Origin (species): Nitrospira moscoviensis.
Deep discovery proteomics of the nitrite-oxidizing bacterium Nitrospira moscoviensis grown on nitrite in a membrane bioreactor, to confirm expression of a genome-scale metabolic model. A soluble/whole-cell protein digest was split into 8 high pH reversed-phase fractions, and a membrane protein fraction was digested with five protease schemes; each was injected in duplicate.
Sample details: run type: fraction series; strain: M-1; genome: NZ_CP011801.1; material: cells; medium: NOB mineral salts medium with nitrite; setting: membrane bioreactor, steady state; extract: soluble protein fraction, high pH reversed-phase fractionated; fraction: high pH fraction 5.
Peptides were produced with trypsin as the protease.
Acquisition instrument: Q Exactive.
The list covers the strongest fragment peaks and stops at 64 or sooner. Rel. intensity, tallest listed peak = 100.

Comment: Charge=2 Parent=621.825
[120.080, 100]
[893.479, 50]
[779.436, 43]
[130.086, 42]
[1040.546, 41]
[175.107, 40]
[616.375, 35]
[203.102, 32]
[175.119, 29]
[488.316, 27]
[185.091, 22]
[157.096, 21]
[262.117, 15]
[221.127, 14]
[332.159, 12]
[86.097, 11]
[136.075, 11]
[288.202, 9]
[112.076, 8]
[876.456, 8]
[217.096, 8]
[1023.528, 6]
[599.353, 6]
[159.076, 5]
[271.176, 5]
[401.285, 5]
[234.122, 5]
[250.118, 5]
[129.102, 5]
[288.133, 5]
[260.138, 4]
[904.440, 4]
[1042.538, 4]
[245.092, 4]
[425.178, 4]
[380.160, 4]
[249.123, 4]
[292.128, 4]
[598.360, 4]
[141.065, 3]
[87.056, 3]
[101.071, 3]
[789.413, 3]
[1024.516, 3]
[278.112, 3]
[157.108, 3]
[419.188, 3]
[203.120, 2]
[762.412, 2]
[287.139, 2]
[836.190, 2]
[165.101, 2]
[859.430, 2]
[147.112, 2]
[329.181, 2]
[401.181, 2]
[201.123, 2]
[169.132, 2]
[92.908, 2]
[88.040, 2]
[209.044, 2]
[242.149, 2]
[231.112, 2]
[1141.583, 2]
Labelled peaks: 86.10 -> immonium L/I, 87.06 -> immonium N, 101.07 -> immonium Q, 120.08 -> immonium F, 136.08 -> immonium Y, 157.11 -> y1-H2O, 175.11 -> a2, 175.12 -> y1, 185.09 -> b2-H2O, 201.12 -> int(SL), 203.10 -> b2, 221.13 -> int(TF-CO), 231.11 -> int(TF-H2O), 234.12 -> int(FN-CO), 249.12 -> int(TF), 250.12 -> int(NY-CO), 262.12 -> int(FN), 271.18 -> y2-NH3, 278.11 -> int(NY), 288.20 -> y2, 292.13 -> int(YQ), 329.18 -> int(QSL), 332.16 -> b3-H2O, 401.29 -> y3, 425.18 -> int(FNY), 488.32 -> y4, 598.36 -> y5-H2O, 599.35 -> y5-NH3, 616.38 -> y5, 762.41 -> y6-NH3, 779.44 -> y6, 876.46 -> y7-NH3, 893.48 -> y7, 1023.53 -> y8-NH3, 1040.55 -> y8
Sequence: TTFNYQSLIR, probability 99%
Molecular formula: C56H87N15O17; Calculated monoisotopic mass: 1241.6404 Da; Explained intensity: 79%; Bonds covered: 8 of 9; Species: Nitrospira moscoviensis; Measured neutral mass: 1241.635 Da; Order not shown by the fragments: none